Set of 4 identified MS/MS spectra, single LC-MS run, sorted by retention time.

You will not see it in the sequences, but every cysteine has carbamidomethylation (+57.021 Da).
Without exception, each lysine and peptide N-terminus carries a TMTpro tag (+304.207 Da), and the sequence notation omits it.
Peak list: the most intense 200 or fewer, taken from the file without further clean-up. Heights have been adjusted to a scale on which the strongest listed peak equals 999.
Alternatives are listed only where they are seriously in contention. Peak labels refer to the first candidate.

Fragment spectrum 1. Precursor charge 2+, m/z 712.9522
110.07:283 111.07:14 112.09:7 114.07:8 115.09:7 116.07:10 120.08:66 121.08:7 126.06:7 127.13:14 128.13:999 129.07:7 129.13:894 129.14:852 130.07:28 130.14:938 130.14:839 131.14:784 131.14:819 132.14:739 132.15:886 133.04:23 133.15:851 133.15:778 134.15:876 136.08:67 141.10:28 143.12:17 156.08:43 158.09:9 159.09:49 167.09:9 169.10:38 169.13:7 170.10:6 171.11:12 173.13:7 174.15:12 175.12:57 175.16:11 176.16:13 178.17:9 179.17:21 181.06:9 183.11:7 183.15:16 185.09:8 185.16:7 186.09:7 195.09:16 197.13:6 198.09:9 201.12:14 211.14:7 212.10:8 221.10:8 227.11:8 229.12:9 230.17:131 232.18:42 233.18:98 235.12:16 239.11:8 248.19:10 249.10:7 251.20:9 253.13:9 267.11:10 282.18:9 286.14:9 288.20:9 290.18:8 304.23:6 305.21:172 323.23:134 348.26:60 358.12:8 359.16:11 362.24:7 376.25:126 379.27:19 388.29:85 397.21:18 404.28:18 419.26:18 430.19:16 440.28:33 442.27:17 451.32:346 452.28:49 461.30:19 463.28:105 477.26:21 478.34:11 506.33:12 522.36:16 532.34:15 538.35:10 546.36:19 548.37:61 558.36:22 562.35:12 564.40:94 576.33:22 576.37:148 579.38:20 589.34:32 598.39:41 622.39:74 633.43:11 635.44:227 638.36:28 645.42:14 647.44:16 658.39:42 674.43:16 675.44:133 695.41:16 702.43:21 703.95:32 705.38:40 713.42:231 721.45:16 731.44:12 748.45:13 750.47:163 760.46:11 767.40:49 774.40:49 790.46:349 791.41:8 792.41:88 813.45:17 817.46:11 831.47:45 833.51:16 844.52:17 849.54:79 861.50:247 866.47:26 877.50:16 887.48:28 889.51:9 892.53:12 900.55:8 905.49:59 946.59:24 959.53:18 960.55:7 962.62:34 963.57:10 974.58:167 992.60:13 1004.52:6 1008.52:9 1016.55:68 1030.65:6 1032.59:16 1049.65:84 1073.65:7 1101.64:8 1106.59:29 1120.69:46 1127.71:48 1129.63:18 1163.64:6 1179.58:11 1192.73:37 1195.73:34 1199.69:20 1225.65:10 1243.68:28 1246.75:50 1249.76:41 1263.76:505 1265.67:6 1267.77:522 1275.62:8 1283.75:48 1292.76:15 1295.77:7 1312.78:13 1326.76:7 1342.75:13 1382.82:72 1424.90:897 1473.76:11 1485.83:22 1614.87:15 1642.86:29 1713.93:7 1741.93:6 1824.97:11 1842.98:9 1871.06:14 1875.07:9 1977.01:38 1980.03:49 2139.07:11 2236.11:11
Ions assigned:
* 451.32 = y1
* 564.40 = y2
* 635.44 = y3
* 750.47 = y4
* 849.54 = y5
* 962.62 = y6
* 1049.65 = y7
* 376.25 = b1
* 463.28 = b2
* 576.37 = b3
* 675.44 = b4
* 790.46 = b5
* 861.50 = b6
* 974.58 = b7
* 558.36 = b3-H2O
* 348.26 = a1
* 548.37 = a3
* 647.44 = a4
* 833.51 = a6
* 946.59 = a7
* 703.95 = precursor-H2O++
* 1424.90 = precursor
* 305.21 = cleaved tag
* 127.13 = reporter ion
* 128.13 = reporter ion
* 129.13 = reporter ion
* 129.14 = reporter ion
* 130.14 = reporter ion
* 130.14 = reporter ion
* 131.14 = reporter ion
* 131.14 = reporter ion
* 132.14 = reporter ion
* 132.15 = reporter ion
* 133.15 = reporter ion
* 133.15 = reporter ion
* 134.15 = reporter ion
Sequence: ASLVDAIK
ID confidence: firm
Also possible: none close
Molecular formula: C52[13C]14H115N11[15N]4O18
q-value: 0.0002
Species: Rattus norvegicus
Residues the ladder does not order: none

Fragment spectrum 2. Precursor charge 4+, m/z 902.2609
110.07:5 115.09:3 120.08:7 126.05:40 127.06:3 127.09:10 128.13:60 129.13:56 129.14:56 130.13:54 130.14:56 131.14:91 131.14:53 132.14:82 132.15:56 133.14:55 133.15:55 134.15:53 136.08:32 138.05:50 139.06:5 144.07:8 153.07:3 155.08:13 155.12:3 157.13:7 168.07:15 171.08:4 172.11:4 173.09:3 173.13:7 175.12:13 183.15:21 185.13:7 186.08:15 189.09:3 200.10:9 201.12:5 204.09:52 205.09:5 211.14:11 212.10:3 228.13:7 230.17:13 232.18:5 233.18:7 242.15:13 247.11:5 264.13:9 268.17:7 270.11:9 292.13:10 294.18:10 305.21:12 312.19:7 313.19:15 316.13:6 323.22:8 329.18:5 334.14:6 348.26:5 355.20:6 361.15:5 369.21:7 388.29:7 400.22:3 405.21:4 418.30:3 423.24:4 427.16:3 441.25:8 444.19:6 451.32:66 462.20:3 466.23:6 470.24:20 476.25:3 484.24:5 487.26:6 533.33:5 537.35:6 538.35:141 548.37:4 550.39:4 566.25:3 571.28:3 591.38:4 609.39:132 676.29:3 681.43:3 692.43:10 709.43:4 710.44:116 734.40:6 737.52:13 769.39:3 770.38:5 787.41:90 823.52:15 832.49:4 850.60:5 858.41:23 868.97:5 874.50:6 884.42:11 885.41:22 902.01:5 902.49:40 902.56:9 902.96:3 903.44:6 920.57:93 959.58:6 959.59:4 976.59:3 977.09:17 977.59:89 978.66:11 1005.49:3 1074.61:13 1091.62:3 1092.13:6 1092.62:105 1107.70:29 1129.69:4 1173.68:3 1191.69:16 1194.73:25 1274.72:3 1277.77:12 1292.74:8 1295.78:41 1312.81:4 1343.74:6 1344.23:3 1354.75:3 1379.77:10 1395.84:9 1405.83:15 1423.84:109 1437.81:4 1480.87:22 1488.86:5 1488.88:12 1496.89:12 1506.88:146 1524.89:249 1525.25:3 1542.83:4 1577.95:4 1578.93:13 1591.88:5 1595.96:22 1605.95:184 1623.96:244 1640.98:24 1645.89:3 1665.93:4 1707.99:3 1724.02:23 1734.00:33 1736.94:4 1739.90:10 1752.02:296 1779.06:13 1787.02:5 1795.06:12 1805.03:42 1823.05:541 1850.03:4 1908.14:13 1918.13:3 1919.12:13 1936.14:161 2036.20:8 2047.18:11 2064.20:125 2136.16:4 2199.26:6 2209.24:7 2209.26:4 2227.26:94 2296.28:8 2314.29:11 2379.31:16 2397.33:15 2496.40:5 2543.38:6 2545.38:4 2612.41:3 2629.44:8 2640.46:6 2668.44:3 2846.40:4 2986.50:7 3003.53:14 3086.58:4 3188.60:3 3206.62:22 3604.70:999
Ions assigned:
* 451.32 = y1
* 538.35 = y2
* 609.39 = y3
* 710.44 = y4
* 823.52 = y5
* 920.57 = y6
* 977.59 = y7
* 1092.62 = y8
* 1191.69 = y9
* 1292.74 = y10
* 1379.77 = y11
* 1542.83 = y12
* 737.52 = b1
* 850.60 = b2
* 978.66 = b3
* 1107.70 = b4
* 1194.73 = b5
* 1295.78 = b6
* 1423.84 = b7
* 1524.89 = b8
* 1623.96 = b9
* 1752.02 = b10
* 1823.05 = b11
* 1936.14 = b12
* 2064.20 = b13
* 2227.26 = b14
* 2314.29 = b15
* 2629.44 = b18
* 591.38 = y3-H2O
* 692.43 = y4-H2O
* 959.59 = y7-H2O
* 1074.61 = y8-H2O
* 1173.68 = y9-H2O
* 1277.77 = b6-H2O
* 1405.83 = b7-H2O
* 1506.88 = b8-H2O
* 1605.95 = b9-H2O
* 1734.00 = b10-H2O
* 1805.03 = b11-H2O
* 1918.13 = b12-H2O
* 1919.12 = b12-NH3
* 2047.18 = b13-NH3
* 2209.24 = b14-H2O
* 2296.28 = b15-H2O
* 2397.33 = b16-H2O
* 2496.40 = b17-H2O
* 2612.41 = b18-NH3
* 2668.44 = b19-H2O
* 1395.84 = a7
* 1496.89 = a8
* 1595.96 = a9
* 1724.02 = a10
* 1795.06 = a11
* 1908.14 = a12
* 2036.20 = a13
* 2199.26 = a14
* 127.09 = internal GP-CO
* 155.08 = internal GP
* 157.13 = internal AL-CO
* 171.08 = internal ST-H2O
* 172.11 = internal QA-CO
* 173.09 = internal TA
* 173.13 = internal TV-CO
* 183.15 = internal PL-CO
* 185.13 = internal AL
* 189.09 = internal ST
* 200.10 = internal QA
* 201.12 = internal TV
* 211.14 = internal PL
* 228.13 = internal VQ
* 242.15 = internal LQ
* 264.13 = internal QY-CO
* 268.17 = internal GPL
* 270.11 = internal DGP
* 292.13 = internal QY
* 294.18 = internal PLT-H2O
* 312.19 = internal PLT
* 313.19 = internal QAL
* 329.18 = internal QTV
* 369.21 = internal GPLT
* 400.22 = internal TVQA
* 405.21 = internal LQY
* 441.25 = internal QALQ
* 476.25 = internal ALQY
* 136.08 = immonium Y
* 305.21 = cleaved tag
* 128.13 = reporter ion
* 129.13 = reporter ion
* 129.14 = reporter ion
* 130.13 = reporter ion
* 130.14 = reporter ion
* 131.14 = reporter ion
* 131.14 = reporter ion
* 132.14 = reporter ion
* 132.15 = reporter ion
* 133.14 = reporter ion
* 133.15 = reporter ion
* 134.15 = reporter ion
Sequence: KLQESTQTVQALQYSTVDGPLTASK
ID confidence: firm
Also possible: none close
Molecular formula: C140[13C]21H268N34[15N]6O51
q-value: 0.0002
Species: Rattus norvegicus
Residues the ladder does not order: none

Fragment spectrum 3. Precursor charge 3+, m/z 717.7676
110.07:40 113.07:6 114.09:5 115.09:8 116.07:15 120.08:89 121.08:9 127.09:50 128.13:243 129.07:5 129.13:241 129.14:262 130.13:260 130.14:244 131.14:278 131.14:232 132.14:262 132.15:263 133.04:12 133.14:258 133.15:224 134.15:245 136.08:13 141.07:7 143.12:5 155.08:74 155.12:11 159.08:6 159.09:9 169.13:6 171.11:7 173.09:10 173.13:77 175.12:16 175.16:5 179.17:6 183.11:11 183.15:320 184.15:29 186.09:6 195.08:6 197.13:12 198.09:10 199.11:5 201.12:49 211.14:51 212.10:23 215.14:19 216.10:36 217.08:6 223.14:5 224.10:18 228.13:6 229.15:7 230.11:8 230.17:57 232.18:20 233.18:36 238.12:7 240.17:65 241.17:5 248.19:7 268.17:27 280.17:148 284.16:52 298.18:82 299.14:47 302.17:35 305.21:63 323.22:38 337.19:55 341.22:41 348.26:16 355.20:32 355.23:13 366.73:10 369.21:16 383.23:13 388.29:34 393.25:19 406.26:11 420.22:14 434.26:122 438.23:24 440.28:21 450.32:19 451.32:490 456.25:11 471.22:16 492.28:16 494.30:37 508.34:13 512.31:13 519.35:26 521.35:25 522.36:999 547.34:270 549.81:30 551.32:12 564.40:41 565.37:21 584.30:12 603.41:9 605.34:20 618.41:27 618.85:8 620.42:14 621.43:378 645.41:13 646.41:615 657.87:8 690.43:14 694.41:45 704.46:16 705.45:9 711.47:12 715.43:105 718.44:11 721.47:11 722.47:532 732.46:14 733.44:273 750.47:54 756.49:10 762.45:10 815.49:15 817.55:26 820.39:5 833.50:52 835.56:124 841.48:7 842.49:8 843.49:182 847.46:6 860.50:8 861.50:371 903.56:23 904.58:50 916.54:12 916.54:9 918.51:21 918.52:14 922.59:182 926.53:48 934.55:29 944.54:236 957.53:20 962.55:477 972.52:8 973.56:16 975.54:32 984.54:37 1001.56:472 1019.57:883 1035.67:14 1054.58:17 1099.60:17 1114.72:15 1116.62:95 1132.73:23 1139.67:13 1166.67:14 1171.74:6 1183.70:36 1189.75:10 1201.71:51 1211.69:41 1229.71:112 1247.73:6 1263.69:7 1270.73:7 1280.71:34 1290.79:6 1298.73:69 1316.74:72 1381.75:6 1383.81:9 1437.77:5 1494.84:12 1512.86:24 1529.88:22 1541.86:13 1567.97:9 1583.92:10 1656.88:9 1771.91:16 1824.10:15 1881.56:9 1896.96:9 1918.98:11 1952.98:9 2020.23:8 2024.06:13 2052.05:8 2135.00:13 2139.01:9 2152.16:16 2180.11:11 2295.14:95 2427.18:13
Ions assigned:
* 451.32 = y1
* 522.36 = y2
* 621.43 = y3
* 722.47 = y4
* 835.56 = y5
* 922.59 = y6
* 1035.67 = y7
* 1132.73 = y8
* 1189.75 = y9
* 1290.79 = y10
* 434.26 = b1
* 547.34 = b2
* 646.41 = b3
* 733.44 = b4
* 861.50 = b5
* 962.55 = b6
* 1019.57 = b7
* 1116.62 = b8
* 1229.71 = b9
* 1316.74 = b10
* 603.41 = y3-H2O
* 704.46 = y4-H2O
* 705.45 = y4-NH3
* 817.55 = y5-H2O
* 904.58 = y6-H2O
* 1114.72 = y8-H2O
* 1171.74 = y9-H2O
* 715.43 = b4-H2O
* 843.49 = b5-H2O
* 944.54 = b6-H2O
* 1001.56 = b7-H2O
* 1099.60 = b8-NH3
* 1211.69 = b9-H2O
* 1298.73 = b10-H2O
* 1512.86 = b12-H2O
* 406.26 = a1
* 519.35 = a2
* 618.41 = a3
* 833.50 = a5
* 934.55 = a6
* 1201.71 = a9
* 127.09 = internal GP-CO
* 141.07 = internal TG-H2O
* 143.12 = internal VA-CO
* 155.08 = internal GP
* 159.08 = internal TG
* 171.11 = internal VA
* 173.13 = internal IS-CO
* 183.11 = internal IS-H2O
* 183.15 = internal PI-CO
* 197.13 = internal LT-H2O
* 198.09 = internal SQ-H2O
* 201.12 = internal IS
* 211.14 = internal PI
* 212.10 = internal QT-H2O
* 215.14 = internal LT
* 216.10 = internal SQ
* 230.11 = internal QT
* 268.17 = internal GPI
* 280.17 = internal PIS-H2O
* 284.16 = internal SLT-H2O
* 298.18 = internal PIS
* 302.17 = internal SLT
* 355.20 = internal GPIS
* 369.21 = internal TGPI
* 512.31 = internal PISLT
* 305.21 = cleaved tag
* 128.13 = reporter ion
* 129.13 = reporter ion
* 129.14 = reporter ion
* 130.13 = reporter ion
* 130.14 = reporter ion
* 131.14 = reporter ion
* 131.14 = reporter ion
* 132.14 = reporter ion
* 132.15 = reporter ion
* 133.14 = reporter ion
* 133.15 = reporter ion
* 134.15 = reporter ion
* 184.15 = internal PI-CO isotope
Sequence: EIVSQTGPISLTVAK
ID confidence: firm
Also possible: none close
Molecular formula: C84[13C]14H169N19[15N]4O29
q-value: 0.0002
Species: Rattus norvegicus
Residues the ladder does not order: none

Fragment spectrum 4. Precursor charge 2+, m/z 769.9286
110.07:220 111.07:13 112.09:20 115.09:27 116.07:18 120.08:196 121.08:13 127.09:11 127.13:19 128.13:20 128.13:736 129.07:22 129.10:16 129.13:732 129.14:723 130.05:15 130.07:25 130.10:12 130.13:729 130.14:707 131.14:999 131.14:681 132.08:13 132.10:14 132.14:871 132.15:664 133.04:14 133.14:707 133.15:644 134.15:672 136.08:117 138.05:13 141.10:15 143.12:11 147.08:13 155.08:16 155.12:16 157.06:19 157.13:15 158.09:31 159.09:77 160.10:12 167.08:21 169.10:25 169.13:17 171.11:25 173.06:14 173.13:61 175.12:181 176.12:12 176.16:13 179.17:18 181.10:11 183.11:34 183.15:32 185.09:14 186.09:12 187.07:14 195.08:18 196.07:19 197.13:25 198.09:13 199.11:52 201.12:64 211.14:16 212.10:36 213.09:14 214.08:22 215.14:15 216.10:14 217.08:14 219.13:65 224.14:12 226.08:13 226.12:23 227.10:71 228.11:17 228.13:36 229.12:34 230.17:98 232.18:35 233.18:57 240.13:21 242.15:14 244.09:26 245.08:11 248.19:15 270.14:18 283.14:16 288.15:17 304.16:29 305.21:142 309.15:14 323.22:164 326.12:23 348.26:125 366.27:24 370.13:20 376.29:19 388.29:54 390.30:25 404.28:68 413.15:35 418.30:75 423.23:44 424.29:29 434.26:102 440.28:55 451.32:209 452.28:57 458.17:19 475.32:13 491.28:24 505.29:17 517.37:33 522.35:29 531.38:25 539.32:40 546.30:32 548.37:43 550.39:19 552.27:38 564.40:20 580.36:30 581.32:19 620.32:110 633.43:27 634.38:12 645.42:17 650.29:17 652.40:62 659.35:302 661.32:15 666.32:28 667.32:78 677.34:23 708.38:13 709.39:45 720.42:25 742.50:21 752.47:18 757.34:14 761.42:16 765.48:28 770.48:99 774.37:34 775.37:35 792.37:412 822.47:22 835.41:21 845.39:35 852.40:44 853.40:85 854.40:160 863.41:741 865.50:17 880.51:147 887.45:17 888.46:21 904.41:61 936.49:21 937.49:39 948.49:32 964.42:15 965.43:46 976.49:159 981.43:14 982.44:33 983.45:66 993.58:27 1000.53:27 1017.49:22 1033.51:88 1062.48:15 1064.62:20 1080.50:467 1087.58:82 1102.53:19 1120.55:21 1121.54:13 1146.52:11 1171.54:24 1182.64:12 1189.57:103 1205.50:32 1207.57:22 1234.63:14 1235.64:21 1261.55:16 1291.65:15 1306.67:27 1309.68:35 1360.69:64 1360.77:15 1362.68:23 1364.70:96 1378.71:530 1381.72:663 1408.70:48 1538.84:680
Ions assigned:
* 175.12 = y1
* 304.16 = y2
* 659.35 = y6
* 774.37 = y7
* 887.45 = y8
* 1000.53 = y9
* 1087.58 = y10
* 452.28 = b1
* 539.32 = b2
* 652.40 = b3
* 765.48 = b4
* 880.51 = b5
* 993.58 = b6
* 1064.62 = b7
* 158.09 = y1-NH3
* 757.34 = y7-NH3
* 634.38 = b3-H2O
* 424.29 = a1
* 761.42 = precursor-NH3++
* 1538.84 = precursor
* 112.09 = immonium R-NH3
* 120.08 = immonium F
* 305.21 = cleaved tag
* 127.13 = reporter ion
* 128.13 = reporter ion
* 128.13 = reporter ion
* 129.13 = reporter ion
* 129.14 = reporter ion
* 130.13 = reporter ion
* 130.14 = reporter ion
* 131.14 = reporter ion
* 131.14 = reporter ion
* 132.14 = reporter ion
* 132.15 = reporter ion
* 133.14 = reporter ion
* 133.15 = reporter ion
* 134.15 = reporter ion
* 121.08 = immonium F isotope
* 176.12 = y1 isotope
Sequence: FSLIDLAGNER
ID confidence: good
Also possible: none close
Molecular formula: C62[13C]7H112N16[15N]2O21
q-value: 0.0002
Residues the ladder does not order: G8-N9

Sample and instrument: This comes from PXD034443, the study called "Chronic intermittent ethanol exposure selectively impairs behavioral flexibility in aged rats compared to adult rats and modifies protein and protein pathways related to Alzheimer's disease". Material from Rattus norvegicus was analysed. Sample details: material: hippocampus; time: aged (70 weeks old at start); tmt mix: ethanol gavage and water gavage rats; fraction: 10. Digestion of the proteins employed trypsin. MS/MS acquired on Q Exactive HF.